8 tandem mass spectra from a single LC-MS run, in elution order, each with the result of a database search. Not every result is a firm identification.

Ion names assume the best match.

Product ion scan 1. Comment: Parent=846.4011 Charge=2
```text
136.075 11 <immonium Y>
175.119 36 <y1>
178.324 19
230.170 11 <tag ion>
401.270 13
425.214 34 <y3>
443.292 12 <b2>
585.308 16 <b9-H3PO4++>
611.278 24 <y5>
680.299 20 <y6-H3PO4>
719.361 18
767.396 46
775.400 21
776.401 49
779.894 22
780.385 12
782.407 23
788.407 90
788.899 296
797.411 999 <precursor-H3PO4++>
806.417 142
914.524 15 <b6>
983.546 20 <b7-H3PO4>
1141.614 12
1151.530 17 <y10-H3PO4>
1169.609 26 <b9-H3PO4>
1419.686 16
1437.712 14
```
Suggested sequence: [TMT6plex]-GRLQTES[Phospho]GEYSR
How sure: 0.90
Modified residues: a TMT 6/10/11-plex tag on the N-terminus and phosphorylation on S7 | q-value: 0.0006 | Source protein: Myosin-1 (Myh1, Q5SX40) | Order taken from the database: G1-R2, L3-E6, G8-E9, Y10-S11

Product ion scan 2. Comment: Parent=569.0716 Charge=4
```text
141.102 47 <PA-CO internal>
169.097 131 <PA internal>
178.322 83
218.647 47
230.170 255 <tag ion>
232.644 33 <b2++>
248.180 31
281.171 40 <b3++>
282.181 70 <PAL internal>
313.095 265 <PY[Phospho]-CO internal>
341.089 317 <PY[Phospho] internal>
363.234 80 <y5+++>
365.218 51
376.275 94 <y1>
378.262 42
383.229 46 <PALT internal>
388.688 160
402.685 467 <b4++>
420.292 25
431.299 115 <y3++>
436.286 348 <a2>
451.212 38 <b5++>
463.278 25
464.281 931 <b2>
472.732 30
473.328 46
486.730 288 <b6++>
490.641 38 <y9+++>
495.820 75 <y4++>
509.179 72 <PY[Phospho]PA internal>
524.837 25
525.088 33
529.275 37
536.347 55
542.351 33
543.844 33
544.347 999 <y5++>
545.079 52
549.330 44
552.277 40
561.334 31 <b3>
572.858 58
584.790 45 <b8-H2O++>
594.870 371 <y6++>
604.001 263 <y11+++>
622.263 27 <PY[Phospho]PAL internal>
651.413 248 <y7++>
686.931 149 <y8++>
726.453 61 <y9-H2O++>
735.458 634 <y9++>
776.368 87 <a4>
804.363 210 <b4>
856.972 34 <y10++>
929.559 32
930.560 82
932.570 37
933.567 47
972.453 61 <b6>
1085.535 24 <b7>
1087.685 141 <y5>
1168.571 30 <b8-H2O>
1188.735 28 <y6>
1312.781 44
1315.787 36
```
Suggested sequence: [TMT6plex]-PHPY[Phospho]PALTPEQK[TMT6plex]K[TMT6plex]
How sure: 0.99
Modified residues: a TMT 6/10/11-plex tag on the N-terminus, phosphorylation on Y4, a TMT 6/10/11-plex tag on K12 and a TMT 6/10/11-plex tag on K13 | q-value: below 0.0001 | Source protein: Fructose-bisphosphate aldolase A (Aldoa, P05064) | Order taken from the database: P1-H2, Q11-K12

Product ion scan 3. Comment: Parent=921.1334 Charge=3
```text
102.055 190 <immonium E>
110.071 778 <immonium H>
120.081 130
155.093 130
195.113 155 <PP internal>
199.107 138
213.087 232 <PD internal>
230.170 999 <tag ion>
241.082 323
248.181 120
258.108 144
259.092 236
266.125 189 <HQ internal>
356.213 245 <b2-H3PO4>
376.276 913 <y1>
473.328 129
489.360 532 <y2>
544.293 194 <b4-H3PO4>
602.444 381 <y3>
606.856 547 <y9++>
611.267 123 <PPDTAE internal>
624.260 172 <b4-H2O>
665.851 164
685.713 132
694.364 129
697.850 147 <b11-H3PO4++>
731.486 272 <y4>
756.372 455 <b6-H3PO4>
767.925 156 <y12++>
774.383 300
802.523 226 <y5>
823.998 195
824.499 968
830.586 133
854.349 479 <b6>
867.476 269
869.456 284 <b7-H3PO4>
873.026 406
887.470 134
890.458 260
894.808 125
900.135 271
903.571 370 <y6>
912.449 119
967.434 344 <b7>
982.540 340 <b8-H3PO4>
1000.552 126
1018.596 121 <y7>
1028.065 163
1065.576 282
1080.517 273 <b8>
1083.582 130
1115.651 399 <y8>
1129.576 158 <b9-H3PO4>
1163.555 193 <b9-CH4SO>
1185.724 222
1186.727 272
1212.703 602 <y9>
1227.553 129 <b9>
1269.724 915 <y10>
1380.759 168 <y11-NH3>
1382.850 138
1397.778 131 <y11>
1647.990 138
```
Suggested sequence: [TMT6plex]-GS[Phospho]TSPDLLM[Oxidation]HQGPPDTAEIIK[TMT6plex]
How sure: 0.70
Lower-ranked matches: [TMT6plex]-GSTS[Phospho]PDLLM[Oxidation]HQGPPDTAEIIK[TMT6plex] (0.20); [TMT6plex]-GST[Phospho]SPDLLM[Oxidation]HQGPPDTAEIIK[TMT6plex] (0.05)
Positional isomers that this scan does not fully resolve.

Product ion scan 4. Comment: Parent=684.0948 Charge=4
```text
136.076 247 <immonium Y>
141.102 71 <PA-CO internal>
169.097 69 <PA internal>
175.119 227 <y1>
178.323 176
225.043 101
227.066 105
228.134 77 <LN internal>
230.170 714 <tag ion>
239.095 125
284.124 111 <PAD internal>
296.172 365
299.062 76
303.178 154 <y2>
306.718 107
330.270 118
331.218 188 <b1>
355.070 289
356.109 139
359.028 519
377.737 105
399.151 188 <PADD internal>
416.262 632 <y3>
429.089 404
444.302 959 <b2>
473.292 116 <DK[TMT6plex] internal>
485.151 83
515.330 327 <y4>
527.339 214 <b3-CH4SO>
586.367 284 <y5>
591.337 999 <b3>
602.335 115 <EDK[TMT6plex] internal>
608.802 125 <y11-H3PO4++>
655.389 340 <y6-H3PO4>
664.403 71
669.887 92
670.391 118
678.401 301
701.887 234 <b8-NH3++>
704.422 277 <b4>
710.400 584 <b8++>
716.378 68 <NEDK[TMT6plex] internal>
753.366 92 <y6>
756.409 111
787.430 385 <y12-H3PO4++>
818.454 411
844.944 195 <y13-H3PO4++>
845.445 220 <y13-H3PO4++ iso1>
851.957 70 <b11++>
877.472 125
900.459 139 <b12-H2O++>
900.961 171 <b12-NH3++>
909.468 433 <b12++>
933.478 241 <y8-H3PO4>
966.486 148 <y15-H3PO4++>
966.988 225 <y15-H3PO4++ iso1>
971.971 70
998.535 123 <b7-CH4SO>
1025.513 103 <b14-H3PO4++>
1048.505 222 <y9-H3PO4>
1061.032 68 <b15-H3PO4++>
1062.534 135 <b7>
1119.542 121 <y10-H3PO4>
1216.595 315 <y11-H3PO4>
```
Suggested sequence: [TMT6plex]-TLM[Oxidation]LNEDK[TMT6plex]PADDYS[Phospho]AVLQR
How sure: 0.99
Modified residues: a TMT 6/10/11-plex tag on the N-terminus, oxidation on M3, a TMT 6/10/11-plex tag on K8 and phosphorylation on S14 | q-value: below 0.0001 | Source protein: Sarcalumenin (Srl, Q7TQ48) | Order taken from the database: N5-D7, P9-D11

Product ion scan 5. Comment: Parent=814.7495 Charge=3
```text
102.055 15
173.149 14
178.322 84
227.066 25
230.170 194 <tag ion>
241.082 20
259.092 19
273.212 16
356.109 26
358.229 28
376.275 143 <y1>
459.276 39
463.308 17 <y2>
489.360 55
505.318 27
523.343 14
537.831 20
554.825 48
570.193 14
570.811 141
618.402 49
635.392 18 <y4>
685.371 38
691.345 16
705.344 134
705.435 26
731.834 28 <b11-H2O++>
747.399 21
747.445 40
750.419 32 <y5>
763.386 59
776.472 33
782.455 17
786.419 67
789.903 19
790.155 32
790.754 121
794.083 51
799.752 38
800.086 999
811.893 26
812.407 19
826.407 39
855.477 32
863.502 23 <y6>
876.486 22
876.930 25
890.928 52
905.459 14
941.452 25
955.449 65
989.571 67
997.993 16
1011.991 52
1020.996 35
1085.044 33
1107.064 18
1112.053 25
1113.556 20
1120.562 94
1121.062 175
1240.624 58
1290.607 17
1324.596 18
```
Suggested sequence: [TMT6plex]-RSSM[Oxidation]SLY[Phospho]TAASVIDTASK[TMT6plex]
How sure: 0.60
Lower-ranked matches: [TMT6plex]-RSSM[Oxidation]SLYTAAS[Phospho]VIDTASK[TMT6plex] (0.20); [TMT6plex]-RSSM[Oxidation]SLYT[Phospho]AASVIDTASK[TMT6plex] (0.05)
Positional isomers that this scan does not fully resolve.
Source protein: Rho guanine nucleotide exchange factor 17 (Arhgef17, Q80U35)

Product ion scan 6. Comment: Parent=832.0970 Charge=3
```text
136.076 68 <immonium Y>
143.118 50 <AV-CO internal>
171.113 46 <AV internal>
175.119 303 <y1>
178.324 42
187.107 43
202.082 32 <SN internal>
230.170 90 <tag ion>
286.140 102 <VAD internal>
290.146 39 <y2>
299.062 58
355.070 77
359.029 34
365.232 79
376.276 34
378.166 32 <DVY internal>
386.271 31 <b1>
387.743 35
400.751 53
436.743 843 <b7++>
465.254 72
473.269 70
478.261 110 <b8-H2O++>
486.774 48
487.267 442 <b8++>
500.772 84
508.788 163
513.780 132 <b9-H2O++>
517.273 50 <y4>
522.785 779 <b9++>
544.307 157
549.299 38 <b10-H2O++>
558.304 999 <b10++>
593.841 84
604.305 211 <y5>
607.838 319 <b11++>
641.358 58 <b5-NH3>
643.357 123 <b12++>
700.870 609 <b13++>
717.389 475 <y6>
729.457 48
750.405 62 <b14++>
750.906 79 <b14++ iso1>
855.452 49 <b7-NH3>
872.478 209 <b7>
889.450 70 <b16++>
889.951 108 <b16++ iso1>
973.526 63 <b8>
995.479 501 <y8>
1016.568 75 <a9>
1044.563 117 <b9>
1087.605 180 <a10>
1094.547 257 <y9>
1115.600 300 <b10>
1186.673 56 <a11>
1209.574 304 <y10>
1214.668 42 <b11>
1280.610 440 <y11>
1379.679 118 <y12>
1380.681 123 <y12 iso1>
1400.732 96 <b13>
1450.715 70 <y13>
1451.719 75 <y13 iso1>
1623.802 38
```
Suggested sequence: [TMT6plex]-RGTGGVDTAAVADVYDISNIDR
How sure: 0.99
Modified residues: a TMT 6/10/11-plex tag on the N-terminus | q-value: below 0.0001 | Source protein: Creatine kinase S-type, mitochondrial (Ckmt2, Q6P8J7) | Order taken from the database: G2-D7, Y15-D16, N19-I20

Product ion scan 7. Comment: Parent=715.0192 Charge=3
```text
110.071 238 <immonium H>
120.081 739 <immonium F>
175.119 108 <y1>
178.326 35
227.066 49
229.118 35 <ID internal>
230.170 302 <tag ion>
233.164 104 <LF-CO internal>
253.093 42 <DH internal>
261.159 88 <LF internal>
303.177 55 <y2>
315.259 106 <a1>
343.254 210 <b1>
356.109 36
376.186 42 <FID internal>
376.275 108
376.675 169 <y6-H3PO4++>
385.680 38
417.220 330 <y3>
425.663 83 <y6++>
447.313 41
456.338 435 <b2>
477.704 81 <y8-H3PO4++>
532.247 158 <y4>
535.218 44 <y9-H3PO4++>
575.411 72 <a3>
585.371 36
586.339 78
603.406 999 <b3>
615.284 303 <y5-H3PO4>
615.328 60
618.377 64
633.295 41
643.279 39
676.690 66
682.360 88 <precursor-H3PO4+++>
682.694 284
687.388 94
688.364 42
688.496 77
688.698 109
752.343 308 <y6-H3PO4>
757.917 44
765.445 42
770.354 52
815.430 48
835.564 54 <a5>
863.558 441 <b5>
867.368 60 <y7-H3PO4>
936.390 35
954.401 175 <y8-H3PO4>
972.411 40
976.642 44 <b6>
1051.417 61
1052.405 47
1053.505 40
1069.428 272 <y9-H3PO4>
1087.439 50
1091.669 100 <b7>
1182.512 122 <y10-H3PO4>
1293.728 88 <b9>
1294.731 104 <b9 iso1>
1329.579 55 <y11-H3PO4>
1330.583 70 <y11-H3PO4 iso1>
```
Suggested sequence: [TMT6plex]-ILFIFIDSDHT[Phospho]DNQR
How sure: 0.98
Modified residues: a TMT 6/10/11-plex tag on the N-terminus and phosphorylation on T11 | Source protein: Protein disulfide-isomerase (P4hb, P09103) | Order taken from the database: I4-F5, S8-D9, H10-T11

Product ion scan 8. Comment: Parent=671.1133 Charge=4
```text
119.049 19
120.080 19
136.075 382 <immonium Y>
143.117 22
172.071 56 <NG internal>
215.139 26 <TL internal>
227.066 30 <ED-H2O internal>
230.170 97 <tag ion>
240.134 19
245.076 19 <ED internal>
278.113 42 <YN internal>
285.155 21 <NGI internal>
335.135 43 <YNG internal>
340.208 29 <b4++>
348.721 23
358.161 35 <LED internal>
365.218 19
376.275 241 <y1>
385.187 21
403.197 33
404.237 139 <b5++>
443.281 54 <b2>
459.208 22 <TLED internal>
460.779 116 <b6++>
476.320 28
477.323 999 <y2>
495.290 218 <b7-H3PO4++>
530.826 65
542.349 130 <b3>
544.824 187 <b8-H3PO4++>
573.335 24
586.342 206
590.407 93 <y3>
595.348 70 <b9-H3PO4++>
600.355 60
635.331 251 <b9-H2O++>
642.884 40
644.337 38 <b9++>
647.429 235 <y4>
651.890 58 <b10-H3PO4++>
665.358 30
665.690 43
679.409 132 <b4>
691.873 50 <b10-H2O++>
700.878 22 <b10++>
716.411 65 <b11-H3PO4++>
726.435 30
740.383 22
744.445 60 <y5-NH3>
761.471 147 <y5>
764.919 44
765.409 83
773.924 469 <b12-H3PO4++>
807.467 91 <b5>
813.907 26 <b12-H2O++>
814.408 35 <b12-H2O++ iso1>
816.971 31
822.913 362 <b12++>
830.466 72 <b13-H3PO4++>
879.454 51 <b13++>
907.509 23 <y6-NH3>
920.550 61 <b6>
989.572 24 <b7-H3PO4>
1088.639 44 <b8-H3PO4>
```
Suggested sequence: [TMT6plex]-NVVHQLS[Phospho]VTLEDLYNGITK[TMT6plex]
How sure: 0.99
Modified residues: a TMT 6/10/11-plex tag on the N-terminus, phosphorylation on S7 and a TMT 6/10/11-plex tag on K19 | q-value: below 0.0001 | Source protein: DnaJ homolog subfamily A member 4 (Dnaja4, Q9JMC3) | Order taken from the database: N1-V2, S7-T9, E11-D12

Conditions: The sample derives from Mus musculus. The study asks how the natural compound Corylin delays aging in mice, using proteome, phosphoproteome and lysine acetylome profiling of quadriceps, kidney and liver from male and female mice. Young, aged, and aged Corylin-treated mice are compared, with samples multiplexed by TMT 10-plex labeling alongside a pooled reference channel. These runs are the phosphoproteome part. Conditions of this sample: strain: C57BL/6J; material: quadriceps muscle; extract: TiO2 phosphopeptide enrichment (acetyl-lysine flow-through); sex: female; mixed groups: young, aged, aged + Corylin, pooled reference. Protease used: trypsin. The peptides were measured on Orbitrap Fusion Lumos.